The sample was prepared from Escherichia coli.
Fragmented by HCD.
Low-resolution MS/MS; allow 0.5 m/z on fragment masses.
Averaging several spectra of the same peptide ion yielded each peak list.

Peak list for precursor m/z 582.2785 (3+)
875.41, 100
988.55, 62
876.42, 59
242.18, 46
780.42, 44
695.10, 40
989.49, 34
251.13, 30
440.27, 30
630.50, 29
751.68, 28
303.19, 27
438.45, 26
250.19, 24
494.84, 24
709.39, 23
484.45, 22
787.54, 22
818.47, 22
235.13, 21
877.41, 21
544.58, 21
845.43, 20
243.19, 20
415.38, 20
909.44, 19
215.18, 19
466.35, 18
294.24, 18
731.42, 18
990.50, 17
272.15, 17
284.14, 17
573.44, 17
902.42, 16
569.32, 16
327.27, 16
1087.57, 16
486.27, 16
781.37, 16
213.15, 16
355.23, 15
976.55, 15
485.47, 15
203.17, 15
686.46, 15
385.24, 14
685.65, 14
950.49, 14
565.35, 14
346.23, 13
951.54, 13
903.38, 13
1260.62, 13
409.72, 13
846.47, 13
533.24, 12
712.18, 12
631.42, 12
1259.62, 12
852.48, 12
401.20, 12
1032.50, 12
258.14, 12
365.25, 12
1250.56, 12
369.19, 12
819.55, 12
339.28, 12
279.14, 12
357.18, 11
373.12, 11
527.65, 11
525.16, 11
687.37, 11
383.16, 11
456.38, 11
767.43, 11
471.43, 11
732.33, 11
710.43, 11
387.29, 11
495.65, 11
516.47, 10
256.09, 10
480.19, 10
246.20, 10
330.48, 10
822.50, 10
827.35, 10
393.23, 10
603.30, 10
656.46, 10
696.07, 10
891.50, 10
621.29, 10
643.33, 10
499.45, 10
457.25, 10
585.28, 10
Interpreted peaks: 294.24 [y2]; 365.25 [y3]; 466.35 [y4]; 709.39 [y6]; 780.42 [y7]; 909.44 [y8]; 346.23 [b3]; 710.43 [y6 M+1]; 781.37 [y7 M+1]
Suggested sequence: VVFMNSGTEANETAFK
Estimated confidence: 0.90
Modified residues: none
Molecular formula: C76H117N19O26S
Protein's organism: Escherichia coli